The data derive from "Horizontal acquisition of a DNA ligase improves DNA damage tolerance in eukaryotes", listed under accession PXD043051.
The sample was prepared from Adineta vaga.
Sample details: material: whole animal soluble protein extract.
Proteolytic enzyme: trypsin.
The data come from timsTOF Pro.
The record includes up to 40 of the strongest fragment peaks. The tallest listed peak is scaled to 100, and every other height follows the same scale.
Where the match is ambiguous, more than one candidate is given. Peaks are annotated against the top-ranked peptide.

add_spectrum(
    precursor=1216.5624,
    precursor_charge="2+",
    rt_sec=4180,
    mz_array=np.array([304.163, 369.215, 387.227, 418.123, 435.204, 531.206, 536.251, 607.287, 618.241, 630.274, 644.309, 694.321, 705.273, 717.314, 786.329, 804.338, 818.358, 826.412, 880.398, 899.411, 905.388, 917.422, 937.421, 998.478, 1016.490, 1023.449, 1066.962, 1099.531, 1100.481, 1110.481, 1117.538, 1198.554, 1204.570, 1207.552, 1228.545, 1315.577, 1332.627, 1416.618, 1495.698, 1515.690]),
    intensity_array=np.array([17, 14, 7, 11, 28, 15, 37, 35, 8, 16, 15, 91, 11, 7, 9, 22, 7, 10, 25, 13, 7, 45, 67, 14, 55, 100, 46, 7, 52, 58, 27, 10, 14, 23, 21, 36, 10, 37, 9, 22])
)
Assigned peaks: 304.16 y(2); 369.22 b(4)-H2O; 387.23 b(4); 418.12 int. PC(+57.02)C(+57.02); 435.20 y(3); 531.21 int. PC(+57.02)C(+57.02)I; 536.25 y(4); 607.29 y(5); 630.27 int. PC(+57.02)C(+57.02)IV; 644.31 b(6); 694.32 y(6); 786.33 b(7)-H2O; 804.34 b(7); 880.40 y(7); 899.41 b(8)-H2O; 917.42 b(8); 937.42 y(8); 998.48 b(9)-H2O; 1016.49 b(9); 1023.45 y(17) 2+; 1066.96 y(18) 2+; 1099.53 b(10)-H2O; 1100.48 y(9); 1110.48 y(19) 2+; 1117.54 b(10); 1204.57 b(11); 1207.55 prec-H2O 2+; 1228.55 y(10); 1315.58 y(11); 1332.63 b(12); 1416.62 y(12); 1495.70 b(13); 1515.69 y(13)
Ranked matches: {"LVSSPC(+57.02)C(+57.02)IVTSQYGWSATMER": "99%"}
Modified residues: carbamidomethylation on C6 and carbamidomethylation on C7
Formula: C103H162N28O34S3
Monoisotopic mass: 2431.0970 Da
Explained intensity: 94%
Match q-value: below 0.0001
Neutral mass: 2431.110 Da
Residues the ladder does not order: L1-V2, P5-C6, E20-R21